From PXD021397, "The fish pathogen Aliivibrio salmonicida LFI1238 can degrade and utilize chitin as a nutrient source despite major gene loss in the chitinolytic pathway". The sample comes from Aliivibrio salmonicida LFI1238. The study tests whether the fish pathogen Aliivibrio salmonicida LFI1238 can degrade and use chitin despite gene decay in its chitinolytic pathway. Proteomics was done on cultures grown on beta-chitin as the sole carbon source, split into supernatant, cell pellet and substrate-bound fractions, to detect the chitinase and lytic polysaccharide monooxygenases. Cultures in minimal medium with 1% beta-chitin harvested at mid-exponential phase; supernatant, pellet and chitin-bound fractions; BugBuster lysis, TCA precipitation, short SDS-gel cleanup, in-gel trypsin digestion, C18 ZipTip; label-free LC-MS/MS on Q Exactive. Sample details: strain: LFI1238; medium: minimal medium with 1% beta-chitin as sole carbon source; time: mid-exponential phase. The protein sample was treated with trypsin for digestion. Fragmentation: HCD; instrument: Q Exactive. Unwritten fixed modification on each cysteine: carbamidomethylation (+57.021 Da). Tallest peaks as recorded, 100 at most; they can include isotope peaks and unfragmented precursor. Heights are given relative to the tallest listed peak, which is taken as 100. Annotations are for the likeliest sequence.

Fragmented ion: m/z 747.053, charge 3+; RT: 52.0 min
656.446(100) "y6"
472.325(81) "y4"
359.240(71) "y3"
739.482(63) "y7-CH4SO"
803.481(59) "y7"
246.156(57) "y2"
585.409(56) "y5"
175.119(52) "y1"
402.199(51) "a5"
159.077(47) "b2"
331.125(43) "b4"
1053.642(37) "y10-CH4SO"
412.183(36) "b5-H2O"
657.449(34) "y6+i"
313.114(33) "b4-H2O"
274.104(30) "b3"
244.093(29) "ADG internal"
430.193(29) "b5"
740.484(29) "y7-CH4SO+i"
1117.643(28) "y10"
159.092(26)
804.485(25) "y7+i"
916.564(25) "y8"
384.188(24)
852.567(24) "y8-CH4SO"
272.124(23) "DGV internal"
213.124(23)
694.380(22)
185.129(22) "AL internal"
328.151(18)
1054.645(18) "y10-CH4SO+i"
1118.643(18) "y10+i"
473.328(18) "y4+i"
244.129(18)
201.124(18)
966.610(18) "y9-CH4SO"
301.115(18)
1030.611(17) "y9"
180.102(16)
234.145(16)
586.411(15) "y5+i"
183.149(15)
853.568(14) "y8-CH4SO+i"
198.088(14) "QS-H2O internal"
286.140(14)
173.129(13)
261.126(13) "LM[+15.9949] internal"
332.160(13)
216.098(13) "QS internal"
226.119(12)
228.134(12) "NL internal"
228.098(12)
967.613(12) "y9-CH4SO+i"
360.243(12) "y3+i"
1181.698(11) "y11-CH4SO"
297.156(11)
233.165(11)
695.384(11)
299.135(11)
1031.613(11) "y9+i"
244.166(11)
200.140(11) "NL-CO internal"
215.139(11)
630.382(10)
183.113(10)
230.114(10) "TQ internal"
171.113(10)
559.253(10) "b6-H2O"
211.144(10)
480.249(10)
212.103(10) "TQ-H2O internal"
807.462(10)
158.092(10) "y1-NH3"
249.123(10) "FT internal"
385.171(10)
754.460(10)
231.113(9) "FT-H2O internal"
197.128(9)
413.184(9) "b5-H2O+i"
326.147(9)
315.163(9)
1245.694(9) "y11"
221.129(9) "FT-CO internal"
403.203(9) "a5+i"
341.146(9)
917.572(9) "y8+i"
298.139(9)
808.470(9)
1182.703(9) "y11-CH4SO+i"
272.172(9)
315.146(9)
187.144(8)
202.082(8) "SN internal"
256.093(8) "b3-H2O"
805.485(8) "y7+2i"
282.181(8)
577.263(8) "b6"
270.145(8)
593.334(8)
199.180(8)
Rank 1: SADGVFTTGGTQSNLM[+15.9949]ALLLAR
Confidence in the match: 0.99
Mods: oxidation on M16 | Monoisotopic mass: 2238.1314 Da | Explained intensity: 73% | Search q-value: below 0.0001 | Protein: L-2,4-diaminobutyrate decarboxylase (VSAL_I0134, B6EP92) | Protein positions: 160-181 | Organism: Aliivibrio salmonicida | Observed mass: 2238.137 Da | Residues whose order the peaks leave open: S1-A2, T7-T11